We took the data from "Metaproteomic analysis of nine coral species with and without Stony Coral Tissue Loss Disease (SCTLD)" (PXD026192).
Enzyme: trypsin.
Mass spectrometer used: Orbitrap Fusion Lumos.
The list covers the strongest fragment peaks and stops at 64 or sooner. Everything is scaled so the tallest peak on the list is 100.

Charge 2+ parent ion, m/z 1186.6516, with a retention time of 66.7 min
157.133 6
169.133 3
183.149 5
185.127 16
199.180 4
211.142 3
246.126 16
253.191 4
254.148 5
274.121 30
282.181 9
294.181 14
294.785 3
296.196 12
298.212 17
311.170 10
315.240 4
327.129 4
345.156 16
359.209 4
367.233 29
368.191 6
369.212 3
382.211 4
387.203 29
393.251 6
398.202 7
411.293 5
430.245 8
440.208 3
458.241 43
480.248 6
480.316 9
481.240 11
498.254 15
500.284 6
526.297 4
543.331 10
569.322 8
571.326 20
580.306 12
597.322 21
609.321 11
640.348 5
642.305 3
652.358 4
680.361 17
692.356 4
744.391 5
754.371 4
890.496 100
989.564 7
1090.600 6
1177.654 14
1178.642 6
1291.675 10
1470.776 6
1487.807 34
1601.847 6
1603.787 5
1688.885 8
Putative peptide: AIIC[+57.0215]IISNPVNSTVPIASEVFK (almost certain, 99%)
Cleavages seen: 16 of 21
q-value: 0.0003
Measured neutral mass: 2371.289 Da
Order not fixed by the main ion series: A1-I2, P9-V10, P15-I16, S18-E19, F21-K22
Peak assignments:
157.133 6 a2
169.133 3 n/a
183.149 5 int. PI-CO
185.127 16 b2
199.180 4 n/a
211.142 3 int. PI
246.126 16 int. IC[+57.0215]-CO
253.191 4 n/a
254.148 5 n/a
274.121 30 int. IC[+57.0215]
282.181 9 int. PIA
294.181 14 y2
294.785 3 n/a
296.196 12 n/a
298.212 17 b3
311.170 10 int. NPV
315.240 4 n/a
327.129 4 n/a
345.156 16 n/a
359.209 4 n/a
367.233 29 n/a
368.191 6 n/a
369.212 3 int. PIAS
382.211 4 n/a
387.203 29 int. IIC[+57.0215]
393.251 6 y3
398.202 7 int. SNPV
411.293 5 n/a
430.245 8 a4
440.208 3 n/a
458.241 43 b4
480.248 6 n/a
480.316 9 n/a
481.240 11 n/a
498.254 15 int. PIASE
500.284 6 n/a
526.297 4 n/a
543.331 10 a5
569.322 8 n/a
571.326 20 b5
580.306 12 n/a
597.322 21 int. PIASEV
609.321 11 y5
640.348 5 n/a
642.305 3 n/a
652.358 4 n/a
680.361 17 y6
692.356 4 n/a
744.391 5 n/a
754.371 4 n/a
890.496 100 y8
989.564 7 y9
1090.600 6 y10
1177.654 14 y11
1178.642 6 n/a
1291.675 10 y12
1470.776 6 y14-NH3
1487.807 34 y14
1601.847 6 y15
1603.787 5 n/a
1688.885 8 y16